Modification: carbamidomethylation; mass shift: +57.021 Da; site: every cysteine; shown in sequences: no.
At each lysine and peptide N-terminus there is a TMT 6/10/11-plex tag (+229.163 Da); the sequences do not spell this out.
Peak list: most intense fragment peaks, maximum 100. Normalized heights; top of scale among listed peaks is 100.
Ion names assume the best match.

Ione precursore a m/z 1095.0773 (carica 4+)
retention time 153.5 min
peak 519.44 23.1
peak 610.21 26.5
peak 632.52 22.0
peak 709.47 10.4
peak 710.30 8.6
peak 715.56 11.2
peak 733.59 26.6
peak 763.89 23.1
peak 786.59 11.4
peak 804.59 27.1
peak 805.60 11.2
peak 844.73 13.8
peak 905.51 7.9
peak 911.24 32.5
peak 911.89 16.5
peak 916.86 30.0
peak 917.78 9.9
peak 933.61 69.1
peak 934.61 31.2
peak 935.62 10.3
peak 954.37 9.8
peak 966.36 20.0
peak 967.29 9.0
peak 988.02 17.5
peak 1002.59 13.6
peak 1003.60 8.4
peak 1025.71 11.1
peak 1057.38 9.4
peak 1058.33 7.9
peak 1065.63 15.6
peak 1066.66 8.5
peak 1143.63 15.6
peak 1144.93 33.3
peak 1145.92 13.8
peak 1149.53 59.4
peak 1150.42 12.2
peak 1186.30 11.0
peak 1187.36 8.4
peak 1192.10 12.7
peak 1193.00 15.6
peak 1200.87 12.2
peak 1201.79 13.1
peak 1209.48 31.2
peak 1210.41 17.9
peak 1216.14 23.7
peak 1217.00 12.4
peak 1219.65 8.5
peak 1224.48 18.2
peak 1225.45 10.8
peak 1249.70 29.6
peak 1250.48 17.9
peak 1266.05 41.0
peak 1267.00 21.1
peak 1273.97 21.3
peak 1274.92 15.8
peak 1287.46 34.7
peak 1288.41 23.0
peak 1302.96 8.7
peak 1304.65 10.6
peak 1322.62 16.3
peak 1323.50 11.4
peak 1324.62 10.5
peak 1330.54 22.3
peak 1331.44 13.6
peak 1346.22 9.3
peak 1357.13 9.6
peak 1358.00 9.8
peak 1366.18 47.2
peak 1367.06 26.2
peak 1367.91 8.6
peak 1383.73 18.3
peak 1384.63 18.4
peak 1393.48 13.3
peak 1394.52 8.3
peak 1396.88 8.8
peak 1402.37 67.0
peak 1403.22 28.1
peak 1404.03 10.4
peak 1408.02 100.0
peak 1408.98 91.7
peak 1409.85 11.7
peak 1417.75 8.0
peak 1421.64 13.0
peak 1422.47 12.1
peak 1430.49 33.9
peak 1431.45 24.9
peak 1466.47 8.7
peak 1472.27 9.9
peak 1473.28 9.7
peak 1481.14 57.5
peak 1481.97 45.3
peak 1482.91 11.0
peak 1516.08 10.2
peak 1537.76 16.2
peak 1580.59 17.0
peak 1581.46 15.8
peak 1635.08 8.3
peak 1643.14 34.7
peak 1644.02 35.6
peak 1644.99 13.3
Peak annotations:
y16^2	916.86
y17^2 +V	966.36
y18^2 +K	1144.93
y19^2 +E	1209.48
y20^2 +L	1266.05
y21^2 +L	1322.62
y22^2 +S	1366.18
y22^3	911.24
y23^2 +E	1430.49
y24^2 +T	1481.14
y25^2 +L	1537.76
y27^2 +PN	1643.14
y32^3	1287.46
b2 +CE	519.44
b3 +L	632.52
b4 +T	733.59
b5 +A	804.59
b6 +E	933.61
b9 +CPN	1304.65
b10 +L	1417.75
b17^2	1224.48
b18^2 +V	1273.97
b21^2 +GSI	1402.37
b22^2 +Q	1466.47
b23^2 +V	1516.08
b24^2 +E	1580.59
y10-NH3	1201.79
b5-H2O	786.59
b5 M+1	805.60
b6 M+1	934.61
Assignment: CELTAECPNLTESLLEKVGSIQVESGPWLAFERR (0.90)
Modifications: only the fixed ones
Molecular formula: C186[13C]8H312N48[15N]2O60S2
Calculated monoisotopic mass: 4376.2550 Da
Error: +5.7 ppm
Intensity explained: 40%
From protein: Beta-crystallin B3 (CRYBB3, P19141)
Taxon: Bos taurus
Precursor neutral mass: 4376.280 Da

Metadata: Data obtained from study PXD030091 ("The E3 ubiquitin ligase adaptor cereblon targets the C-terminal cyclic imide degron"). Organisms in this study: Homo sapiens and Bos taurus. The sample: material: eye lens; extract: tryptic peptides, high-pH reversed-phase fraction; fraction: 4. Proteins were subjected to digestion with trypsin. Spectra were acquired by CID fragmentation; the instrument was Orbitrap Fusion Lumos. Fragment m/z values are accurate only to about 0.5.